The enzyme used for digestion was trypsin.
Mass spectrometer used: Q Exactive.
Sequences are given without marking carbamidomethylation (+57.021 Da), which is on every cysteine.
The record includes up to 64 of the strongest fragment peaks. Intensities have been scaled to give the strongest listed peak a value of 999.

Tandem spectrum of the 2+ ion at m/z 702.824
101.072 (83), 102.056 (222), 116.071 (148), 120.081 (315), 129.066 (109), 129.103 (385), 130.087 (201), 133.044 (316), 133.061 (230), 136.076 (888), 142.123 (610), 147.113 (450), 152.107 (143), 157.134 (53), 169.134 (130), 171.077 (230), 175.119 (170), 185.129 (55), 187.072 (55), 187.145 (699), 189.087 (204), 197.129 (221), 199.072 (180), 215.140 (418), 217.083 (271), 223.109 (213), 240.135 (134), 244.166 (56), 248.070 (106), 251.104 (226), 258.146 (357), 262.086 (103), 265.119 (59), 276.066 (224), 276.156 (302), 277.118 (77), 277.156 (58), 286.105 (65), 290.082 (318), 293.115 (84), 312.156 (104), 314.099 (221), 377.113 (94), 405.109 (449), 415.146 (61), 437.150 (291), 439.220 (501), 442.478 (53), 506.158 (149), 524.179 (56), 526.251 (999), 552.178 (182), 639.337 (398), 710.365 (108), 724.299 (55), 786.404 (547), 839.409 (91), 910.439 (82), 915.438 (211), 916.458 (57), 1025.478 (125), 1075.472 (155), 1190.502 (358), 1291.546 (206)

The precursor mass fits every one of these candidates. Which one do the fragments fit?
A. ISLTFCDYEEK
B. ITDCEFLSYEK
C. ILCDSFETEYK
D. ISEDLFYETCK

Answer: B
Tally of matched b and y ions: 3 for A, 11 for B, 3 for C and 3 for D.

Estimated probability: 0.99
Annotated peaks: y1 +K at 147.113; y2 +E at 276.156; y3 +Y at 439.220; y4 +S at 526.251; y5 +L at 639.337; y6 +F at 786.404; y7 +E at 915.438; y8 +C at 1075.472; y9 +D at 1190.502; y10 +T at 1291.546; b2 +IT at 215.140; y1-H2O at 129.103; y1-NH3 at 130.087; y2-H2O at 258.146; b2-H2O at 197.129; b3-H2O at 312.156; a2 at 187.145; internal TD-CO at 189.087; internal TD-H2O at 199.072; internal TD at 217.083; internal SY-CO at 223.109; internal DC-CO at 248.070; internal SY at 251.104; internal CE-CO at 262.086; internal YE-CO at 265.119; internal DC at 276.066; internal EF at 277.118; internal CE at 290.082; internal YE at 293.115; internal TDC at 377.113; internal DCE at 405.109; internal CEF at 437.150; internal TDCE at 506.158; internal DCEF at 552.178; immonium E at 102.056; immonium F at 120.081; immonium C(cam) at 133.044; immonium Y at 136.076